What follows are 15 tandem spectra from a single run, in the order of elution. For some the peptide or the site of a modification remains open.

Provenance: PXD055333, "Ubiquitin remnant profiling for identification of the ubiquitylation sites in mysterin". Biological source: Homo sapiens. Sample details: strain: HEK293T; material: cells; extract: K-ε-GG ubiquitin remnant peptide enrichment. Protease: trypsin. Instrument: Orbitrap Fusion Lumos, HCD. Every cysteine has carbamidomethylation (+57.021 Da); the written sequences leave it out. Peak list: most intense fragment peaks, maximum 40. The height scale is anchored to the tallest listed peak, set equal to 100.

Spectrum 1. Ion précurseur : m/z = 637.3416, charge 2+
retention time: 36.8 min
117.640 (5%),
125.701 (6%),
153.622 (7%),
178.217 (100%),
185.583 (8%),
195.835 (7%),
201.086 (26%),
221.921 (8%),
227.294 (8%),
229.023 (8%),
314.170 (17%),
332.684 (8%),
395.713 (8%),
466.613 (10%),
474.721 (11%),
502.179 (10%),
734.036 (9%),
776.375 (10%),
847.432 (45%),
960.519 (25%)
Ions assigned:
m/z 776.375: y(6)
m/z 847.432: y(7)
m/z 960.519: y(8)
m/z 201.086: b(2)
m/z 314.170: b(3)
Best candidate: AEIIADK[GG]QSGK
Confidence: 75%
Alternative assignments: AEIIADKQSGK[GG], 15%

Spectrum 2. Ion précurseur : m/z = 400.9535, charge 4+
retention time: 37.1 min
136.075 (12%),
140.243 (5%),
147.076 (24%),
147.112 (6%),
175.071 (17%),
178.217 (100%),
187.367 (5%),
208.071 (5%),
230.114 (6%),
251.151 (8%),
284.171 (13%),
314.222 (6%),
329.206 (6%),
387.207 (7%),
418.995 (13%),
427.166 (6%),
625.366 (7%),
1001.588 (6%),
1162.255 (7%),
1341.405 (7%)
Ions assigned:
m/z 147.112: y(1)
m/z 284.171: y(2)
m/z 625.366: y(5)
m/z 175.071: b(2)
m/z 147.076: a(2)
Best candidate: SSSSK[GG]QEQDLLHK
Confidence: 90%
Precursor error: -0.2 ppm | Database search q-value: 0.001 | Order taken from the database: S3-Q8, D9-L11

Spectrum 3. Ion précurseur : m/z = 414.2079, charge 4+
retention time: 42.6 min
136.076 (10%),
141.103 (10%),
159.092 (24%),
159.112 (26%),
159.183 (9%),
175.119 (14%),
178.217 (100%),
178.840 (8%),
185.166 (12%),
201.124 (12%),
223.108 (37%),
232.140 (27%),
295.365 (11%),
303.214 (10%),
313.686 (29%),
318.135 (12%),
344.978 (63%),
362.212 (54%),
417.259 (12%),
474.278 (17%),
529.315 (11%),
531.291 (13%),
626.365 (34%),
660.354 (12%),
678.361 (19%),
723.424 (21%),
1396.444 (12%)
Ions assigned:
m/z 175.119: y(1)
m/z 232.140: y(2)
m/z 474.278: y(3)
m/z 660.354: y(4)
m/z 159.092: immonium W
Best candidate: LNENHSGELWK[GG]GR
Confidence: 90%
Precursor error: +0.3 ppm | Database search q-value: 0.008 | Order taken from the database: L1-L9

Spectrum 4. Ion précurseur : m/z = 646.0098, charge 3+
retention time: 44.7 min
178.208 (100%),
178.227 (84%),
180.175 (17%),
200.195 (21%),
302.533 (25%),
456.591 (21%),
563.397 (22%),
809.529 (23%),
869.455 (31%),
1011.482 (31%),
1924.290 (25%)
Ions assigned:
m/z 1011.482: y(9)
m/z 869.455: y(15)^2
Best candidate: TPK[GG]IVSGKDYNVTANSK
Confidence: 30%
Alternative assignments: TPKIVSGK[GG]DYNVTANSK, 25%

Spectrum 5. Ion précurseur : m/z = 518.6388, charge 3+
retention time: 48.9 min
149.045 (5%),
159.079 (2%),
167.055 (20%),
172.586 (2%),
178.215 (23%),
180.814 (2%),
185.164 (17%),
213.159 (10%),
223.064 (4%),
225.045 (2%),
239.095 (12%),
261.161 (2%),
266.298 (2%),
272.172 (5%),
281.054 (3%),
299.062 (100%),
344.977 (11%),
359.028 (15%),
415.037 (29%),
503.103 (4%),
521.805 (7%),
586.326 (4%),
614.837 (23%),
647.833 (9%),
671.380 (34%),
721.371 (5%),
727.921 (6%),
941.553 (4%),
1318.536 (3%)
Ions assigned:
m/z 272.172: y(2)
m/z 941.553: y(7)
m/z 521.805: y(8)^2
m/z 586.326: y(9)^2
m/z 614.837: y(10)^2
m/z 671.380: y(11)^2
m/z 727.921: y(12)^2
m/z 213.159: b(2)
m/z 185.164: a(2)
Best candidate: VLLGETGK[GG]EKLPR
Confidence: 55%
Alternative assignments: VLLGETGKEK[GG]LPR, 40%

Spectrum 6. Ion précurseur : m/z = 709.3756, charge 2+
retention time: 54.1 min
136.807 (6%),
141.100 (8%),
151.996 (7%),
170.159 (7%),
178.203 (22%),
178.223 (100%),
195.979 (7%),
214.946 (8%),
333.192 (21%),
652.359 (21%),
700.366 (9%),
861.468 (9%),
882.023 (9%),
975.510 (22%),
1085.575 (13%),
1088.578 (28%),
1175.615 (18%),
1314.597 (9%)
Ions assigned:
m/z 333.192: y(2)
m/z 1088.578: y(9)
m/z 1175.615: y(10)
m/z 1085.575: b(9)
m/z 700.366: parent-18^2
Best candidate: K[GG]SLNQSLAEWK
Confidence: 90%
Precursor error: +0.4 ppm | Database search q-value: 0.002 | Order taken from the database: L3-E9, W10-K11

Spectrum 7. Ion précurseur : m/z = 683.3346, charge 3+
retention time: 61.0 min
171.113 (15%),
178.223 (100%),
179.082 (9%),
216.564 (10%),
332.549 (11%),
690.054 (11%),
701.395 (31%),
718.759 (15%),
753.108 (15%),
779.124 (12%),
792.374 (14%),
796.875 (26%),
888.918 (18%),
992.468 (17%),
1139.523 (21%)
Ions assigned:
m/z 792.374: y(5)
m/z 1139.523: y(8)
m/z 796.875: y(12)^2
m/z 888.918: y(14)^2
m/z 171.113: b(2)
Best candidate: AVTPSPEQVFAECSQK[GG]R
Confidence: 90%
Precursor error: +1.3 ppm | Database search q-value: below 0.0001 | Order taken from the database: A1-V2, P4-S5, P6-V9, F10-E12, C13-R17

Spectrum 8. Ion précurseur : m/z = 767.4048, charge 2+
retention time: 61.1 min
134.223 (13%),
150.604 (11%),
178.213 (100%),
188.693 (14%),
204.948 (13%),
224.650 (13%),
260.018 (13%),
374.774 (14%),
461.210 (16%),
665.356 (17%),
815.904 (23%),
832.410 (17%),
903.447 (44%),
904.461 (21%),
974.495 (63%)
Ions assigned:
m/z 832.410: y(7)
m/z 903.447: y(8)
m/z 974.495: y(9)
m/z 665.356: y(11)^2
Best candidate: FGIK[GG]AAEEQLSAR
Confidence: 90%
Precursor error: +0.2 ppm | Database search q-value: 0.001 | Order taken from the database: F1-G2, I3-K4, E7-R13

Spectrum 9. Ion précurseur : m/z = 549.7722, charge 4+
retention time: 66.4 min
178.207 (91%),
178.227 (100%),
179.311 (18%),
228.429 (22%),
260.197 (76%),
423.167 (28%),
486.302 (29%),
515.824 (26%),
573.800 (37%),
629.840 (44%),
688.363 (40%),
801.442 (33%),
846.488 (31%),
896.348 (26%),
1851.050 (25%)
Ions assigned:
m/z 260.197: y(2)
m/z 629.840: y(9)^2
m/z 423.167: b(3)
Best candidate: FM[Oxidation]QASEDLLK[GG]EHYVDLK
Confidence: 60%

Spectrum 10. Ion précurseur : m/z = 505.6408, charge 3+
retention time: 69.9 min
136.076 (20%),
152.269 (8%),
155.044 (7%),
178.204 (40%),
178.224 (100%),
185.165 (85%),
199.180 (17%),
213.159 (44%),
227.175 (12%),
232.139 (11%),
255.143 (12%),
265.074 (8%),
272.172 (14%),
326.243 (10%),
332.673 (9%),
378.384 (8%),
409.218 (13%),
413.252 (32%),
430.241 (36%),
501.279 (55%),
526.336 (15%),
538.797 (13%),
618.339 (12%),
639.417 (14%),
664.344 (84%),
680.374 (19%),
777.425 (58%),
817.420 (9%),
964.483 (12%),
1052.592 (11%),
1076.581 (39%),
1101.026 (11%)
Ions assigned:
m/z 272.172: y(2)
m/z 430.241: y(4)
m/z 501.279: y(5)
m/z 664.344: y(6)
m/z 332.673: y(6)^2
m/z 777.425: y(7)
m/z 1076.581: y(9)
m/z 538.797: y(9)^2
m/z 213.159: b(2)
m/z 326.243: b(3)
m/z 255.143: y(2)-17
m/z 185.165: a(2)
m/z 199.180: internal-LL-28
m/z 227.175: internal-LL
m/z 413.252: internal-LGK[GG]
m/z 526.336: internal-LLGK[GG]
m/z 136.076: immonium Y
Best candidate: IVLLGK[GG]IYAGTPR
Confidence: 99%
Precursor error: +1.7 ppm | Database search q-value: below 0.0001 | Order taken from the database: I1-V2, G5-K6, G10-T11, P12-R13

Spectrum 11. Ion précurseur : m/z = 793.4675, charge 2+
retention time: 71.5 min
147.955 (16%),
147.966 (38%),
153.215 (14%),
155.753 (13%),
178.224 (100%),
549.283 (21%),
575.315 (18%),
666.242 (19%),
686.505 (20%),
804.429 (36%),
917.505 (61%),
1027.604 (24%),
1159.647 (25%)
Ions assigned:
m/z 575.315: y(5)
m/z 804.429: y(7)
m/z 917.505: y(8)
m/z 1159.647: y(9)
Best candidate: ISLLK[GG]LTQGETLR
Confidence: 90%
Precursor error: +0.3 ppm | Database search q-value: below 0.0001 | Order taken from the database: I1-L4, T7-Q8, G9-R13

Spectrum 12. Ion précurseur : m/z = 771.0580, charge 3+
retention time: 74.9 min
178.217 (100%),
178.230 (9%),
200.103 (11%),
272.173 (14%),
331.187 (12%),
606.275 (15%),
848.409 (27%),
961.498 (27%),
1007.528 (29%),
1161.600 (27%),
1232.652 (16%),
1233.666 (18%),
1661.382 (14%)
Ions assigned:
m/z 606.275: y(5)
m/z 848.409: y(6)
m/z 961.498: y(7)
m/z 1232.652: y(10)
m/z 200.103: b(2)
m/z 1233.666: y(10) isotope
Best candidate: QAEFFLSQQASLLK[GG]NDETK
Confidence: 90%
Precursor error: +1.3 ppm | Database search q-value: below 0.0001 | Order taken from the database: Q1-A2, E3-Q9, A10-L12, N15-K19

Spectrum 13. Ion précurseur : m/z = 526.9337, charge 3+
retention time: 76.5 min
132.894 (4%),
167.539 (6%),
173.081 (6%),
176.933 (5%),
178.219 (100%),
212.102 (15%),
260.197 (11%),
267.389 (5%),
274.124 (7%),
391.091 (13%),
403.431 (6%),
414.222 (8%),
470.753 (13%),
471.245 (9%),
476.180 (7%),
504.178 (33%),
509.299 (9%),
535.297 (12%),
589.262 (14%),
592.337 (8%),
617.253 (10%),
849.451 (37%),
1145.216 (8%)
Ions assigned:
m/z 260.197: y(2)
m/z 849.451: y(6)
m/z 274.124: b(2)
m/z 504.178: b(4)
m/z 617.253: b(5)
m/z 476.180: a(4)
m/z 589.262: a(5)
m/z 391.091: internal-CDD
Best candidate: ICDDLISK[GG]MEKI
Confidence: 80%
Alternative assignments: ICDDLISKMEK[GG]I, 10%

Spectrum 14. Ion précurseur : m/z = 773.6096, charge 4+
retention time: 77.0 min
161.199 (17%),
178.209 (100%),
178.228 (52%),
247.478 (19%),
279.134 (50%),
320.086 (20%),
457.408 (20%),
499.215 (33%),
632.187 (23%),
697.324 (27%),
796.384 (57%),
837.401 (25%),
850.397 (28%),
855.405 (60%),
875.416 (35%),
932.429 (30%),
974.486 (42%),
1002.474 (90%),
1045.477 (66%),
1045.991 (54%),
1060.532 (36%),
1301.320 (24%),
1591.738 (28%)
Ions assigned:
m/z 850.397: y(7)
m/z 1591.738: y(12)
m/z 796.384: y(12)^2
m/z 932.429: y(15)^2
m/z 1045.477: y(17)^2
m/z 697.324: y(17)^3
m/z 855.405: b(8)
m/z 1002.474: b(9)
m/z 837.401: b(8)-18
m/z 499.215: internal-PESGQ
Best candidate: SEHGPISFFPESGQPECLK[GG]EMNLESK
Confidence: 60%

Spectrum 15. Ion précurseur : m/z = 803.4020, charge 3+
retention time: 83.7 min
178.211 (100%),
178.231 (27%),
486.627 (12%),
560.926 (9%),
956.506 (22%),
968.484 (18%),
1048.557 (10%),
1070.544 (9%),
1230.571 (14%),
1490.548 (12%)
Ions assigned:
m/z 956.506: y(8)
m/z 1070.544: y(9)
m/z 1230.571: y(10)
m/z 968.484: b(8)
Best candidate: YK[GG]SVSAFAPICNPVLCPWGK
Confidence: 60%